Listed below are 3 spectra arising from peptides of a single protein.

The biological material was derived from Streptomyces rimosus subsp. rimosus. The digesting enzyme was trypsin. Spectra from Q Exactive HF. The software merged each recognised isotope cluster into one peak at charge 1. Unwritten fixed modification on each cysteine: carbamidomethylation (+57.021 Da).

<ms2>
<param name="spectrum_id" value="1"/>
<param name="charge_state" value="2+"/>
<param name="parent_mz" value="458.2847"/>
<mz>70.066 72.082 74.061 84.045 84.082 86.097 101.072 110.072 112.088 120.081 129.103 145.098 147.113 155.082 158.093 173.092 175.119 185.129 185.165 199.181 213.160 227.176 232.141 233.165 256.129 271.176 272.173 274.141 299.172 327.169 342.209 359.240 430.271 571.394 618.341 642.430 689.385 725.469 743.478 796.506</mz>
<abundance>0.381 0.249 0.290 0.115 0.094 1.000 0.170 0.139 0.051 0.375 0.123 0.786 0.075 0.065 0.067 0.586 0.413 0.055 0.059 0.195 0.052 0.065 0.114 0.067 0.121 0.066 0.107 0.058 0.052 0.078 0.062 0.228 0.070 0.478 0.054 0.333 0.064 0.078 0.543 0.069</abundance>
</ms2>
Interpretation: TATALVALR
Certainty: firm, 99%
Other contenders: none in contention
Fragment matches: 175.119 y1, 359.240 y3, 571.394 y5, 642.430 y6, 743.478 y7, 173.092 b2, 274.141 b3, 158.093 y1-NH3, 271.176 y2-NH3, 725.469 y7-H2O, 796.506 y8-H2O, 155.082 b2-H2O, 256.129 b3-H2O, 327.169 b4-H2O, 74.061 a1, 145.098 a2, 185.129 int(AL), 185.165 int(LV-CO), 213.160 int(LV), 72.082 imm V, 86.097 imm L/I, 112.088 imm R-NH3

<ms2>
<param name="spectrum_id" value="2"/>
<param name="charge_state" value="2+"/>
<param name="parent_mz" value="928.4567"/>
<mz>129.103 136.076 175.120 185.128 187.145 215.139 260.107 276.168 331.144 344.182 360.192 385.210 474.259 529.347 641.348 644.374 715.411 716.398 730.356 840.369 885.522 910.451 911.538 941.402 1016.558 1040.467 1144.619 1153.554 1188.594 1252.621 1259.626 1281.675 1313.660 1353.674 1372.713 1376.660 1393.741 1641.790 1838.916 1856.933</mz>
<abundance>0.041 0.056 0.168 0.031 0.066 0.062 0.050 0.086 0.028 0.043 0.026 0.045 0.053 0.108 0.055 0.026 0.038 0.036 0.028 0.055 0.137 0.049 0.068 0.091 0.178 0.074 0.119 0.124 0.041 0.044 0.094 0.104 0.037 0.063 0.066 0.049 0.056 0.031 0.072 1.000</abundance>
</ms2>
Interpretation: TLEACHQMGLADALVAR
Certainty: firm, 99%
Other contenders: none in contention
Fragment matches: 175.120 y1, 529.347 y5, 644.374 y6, 715.411 y7, 885.522 y9, 1016.558 y10, 1144.619 y11, 1281.675 y12, 641.348 y12^2+, 1641.790 y15, 215.139 b2, 344.182 b3, 840.369 b7, 187.145 a2

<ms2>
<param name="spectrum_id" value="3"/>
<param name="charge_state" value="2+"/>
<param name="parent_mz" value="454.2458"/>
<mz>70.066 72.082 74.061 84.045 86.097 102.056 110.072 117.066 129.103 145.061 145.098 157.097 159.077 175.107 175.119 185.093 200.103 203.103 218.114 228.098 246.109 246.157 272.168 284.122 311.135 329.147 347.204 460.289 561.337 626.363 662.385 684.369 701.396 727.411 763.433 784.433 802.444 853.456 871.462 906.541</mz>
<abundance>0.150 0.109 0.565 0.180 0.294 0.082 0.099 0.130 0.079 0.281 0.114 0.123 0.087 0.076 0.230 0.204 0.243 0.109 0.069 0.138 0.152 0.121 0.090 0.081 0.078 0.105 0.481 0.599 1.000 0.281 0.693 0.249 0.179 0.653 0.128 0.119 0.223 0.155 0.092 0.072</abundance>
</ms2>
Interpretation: SGTTTLTAR
Certainty: firm, 99%
Other contenders: none in contention
Fragment matches: 175.119 y1, 246.157 y2, 347.204 y3, 460.289 y4, 561.337 y5, 662.385 y6, 763.433 y7, 145.061 b2, 246.109 b3, 272.168 y5-H2O^2+, 802.444 y8-H2O, 228.098 b3-H2O, 329.147 b4-H2O, 117.066 a2, 218.114 a3, 159.077 int(GT), 175.107 int(TT-CO), 185.093 int(TT-H2O), 203.103 int(TT), 74.061 imm T, 86.097 imm L/I

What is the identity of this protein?
Pentachlorophenol 4-monooxygenase (pcpB3, A0ABY3YUB9).

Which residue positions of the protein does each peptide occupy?
TLEACHQMGLADALVAR (55-71), TATALVALR (348-356), SGTTTLTAR (515-523).

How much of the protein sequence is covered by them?
Of the 557 residues in the protein, the peptides cover 35, or 6%.